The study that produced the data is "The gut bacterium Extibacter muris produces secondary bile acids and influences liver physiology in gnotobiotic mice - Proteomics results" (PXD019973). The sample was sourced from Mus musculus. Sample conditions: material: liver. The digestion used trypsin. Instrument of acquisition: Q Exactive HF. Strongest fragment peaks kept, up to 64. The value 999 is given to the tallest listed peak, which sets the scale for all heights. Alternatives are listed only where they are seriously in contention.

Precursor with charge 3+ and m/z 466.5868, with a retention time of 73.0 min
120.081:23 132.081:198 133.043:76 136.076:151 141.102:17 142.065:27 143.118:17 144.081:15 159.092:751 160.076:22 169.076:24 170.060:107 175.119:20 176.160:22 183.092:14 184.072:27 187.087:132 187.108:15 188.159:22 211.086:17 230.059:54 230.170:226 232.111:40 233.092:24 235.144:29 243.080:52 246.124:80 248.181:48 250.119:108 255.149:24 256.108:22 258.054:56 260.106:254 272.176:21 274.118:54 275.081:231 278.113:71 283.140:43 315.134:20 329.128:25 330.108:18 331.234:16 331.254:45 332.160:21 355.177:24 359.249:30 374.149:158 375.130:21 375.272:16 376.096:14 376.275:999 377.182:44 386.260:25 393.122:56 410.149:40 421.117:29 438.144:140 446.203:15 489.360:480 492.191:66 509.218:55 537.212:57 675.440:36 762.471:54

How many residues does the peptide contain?
Its length is 9 residues.

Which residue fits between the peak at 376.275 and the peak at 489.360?
The two peaks differ by 113.085; this matches leucine or isoleucine (L/I), residue mass 113.084.

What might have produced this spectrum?
VC[+57.0215]NYVSWIK[+229.1629] 99%

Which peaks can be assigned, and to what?
- y1 +K[+229.1629], 376.275
- y2 +I, 489.360
- y3 +W, 675.440
- y4 +S, 762.471
- b2 +VC[+57.0215], 260.106
- b3 +N, 374.149
- b4 +Y, 537.212
- y1-NH3, 359.249
- a2, 232.111
- a4, 509.218
- internal VS, 187.108
- internal SW-CO, 246.124
- internal NY-CO, 250.119
- internal SW-H2O, 256.108
- internal SW, 274.118
- internal C[+57.0215]N, 275.081
- internal NY, 278.113
- internal NYV, 377.182
- internal C[+57.0215]NY, 438.144
- C(cam) immonium, 133.043
- Y immonium, 136.076
- W immonium, 159.092
- cleaved tag, 230.170

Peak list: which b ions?
b2, b3 and b4.

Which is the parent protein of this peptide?
Serine protease 1 (PRSS1, P00760, Bos taurus), residues 232 to 240.

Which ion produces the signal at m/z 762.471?
m/z 762.471 is labelled y4, which refers to the last 4 residues (SWIK), charge 1+.